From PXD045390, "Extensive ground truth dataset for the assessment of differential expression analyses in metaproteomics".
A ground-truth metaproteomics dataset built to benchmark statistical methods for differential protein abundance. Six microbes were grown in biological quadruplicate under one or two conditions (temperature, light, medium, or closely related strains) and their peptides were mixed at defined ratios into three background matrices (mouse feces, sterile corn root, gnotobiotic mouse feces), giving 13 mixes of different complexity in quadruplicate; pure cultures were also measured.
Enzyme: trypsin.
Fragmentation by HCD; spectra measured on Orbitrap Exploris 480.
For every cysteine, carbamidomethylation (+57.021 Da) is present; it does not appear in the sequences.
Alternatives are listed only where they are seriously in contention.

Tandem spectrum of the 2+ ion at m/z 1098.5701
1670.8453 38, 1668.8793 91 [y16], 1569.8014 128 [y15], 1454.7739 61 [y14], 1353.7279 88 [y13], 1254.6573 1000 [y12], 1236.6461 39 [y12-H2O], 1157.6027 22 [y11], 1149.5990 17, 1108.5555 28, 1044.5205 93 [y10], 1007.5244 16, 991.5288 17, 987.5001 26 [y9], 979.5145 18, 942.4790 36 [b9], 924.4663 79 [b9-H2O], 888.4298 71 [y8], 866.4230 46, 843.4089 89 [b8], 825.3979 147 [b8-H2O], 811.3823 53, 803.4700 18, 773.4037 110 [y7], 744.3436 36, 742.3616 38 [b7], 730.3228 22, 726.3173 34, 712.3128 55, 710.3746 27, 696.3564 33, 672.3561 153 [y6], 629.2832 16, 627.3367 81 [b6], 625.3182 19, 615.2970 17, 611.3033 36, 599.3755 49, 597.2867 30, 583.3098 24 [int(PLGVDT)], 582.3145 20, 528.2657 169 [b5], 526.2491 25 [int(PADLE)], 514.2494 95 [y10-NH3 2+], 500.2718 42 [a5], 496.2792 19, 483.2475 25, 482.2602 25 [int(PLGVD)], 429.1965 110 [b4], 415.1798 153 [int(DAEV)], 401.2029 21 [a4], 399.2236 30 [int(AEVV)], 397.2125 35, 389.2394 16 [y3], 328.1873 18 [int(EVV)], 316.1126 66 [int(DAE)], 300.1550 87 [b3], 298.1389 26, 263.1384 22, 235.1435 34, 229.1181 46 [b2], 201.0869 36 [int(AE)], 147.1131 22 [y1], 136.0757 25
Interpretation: IDAEVVDTVPLGVDTPADLEK
P(correct): 99%
Modified residues: none; Elemental formula: C96H158N22O36; Calculated mass: 2195.1209 Da; Matched intensity: 80%; Backbone bonds with an ion: 16 of 20; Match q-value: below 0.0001; From protein: 3-deoxy-manno-octulosonate cytidylyltransferase (kdsB, Q1MN23); Precursor neutral mass: 2195.126 Da; Order not fixed by the main ion series: I1-D2, P16-D18, L19-E20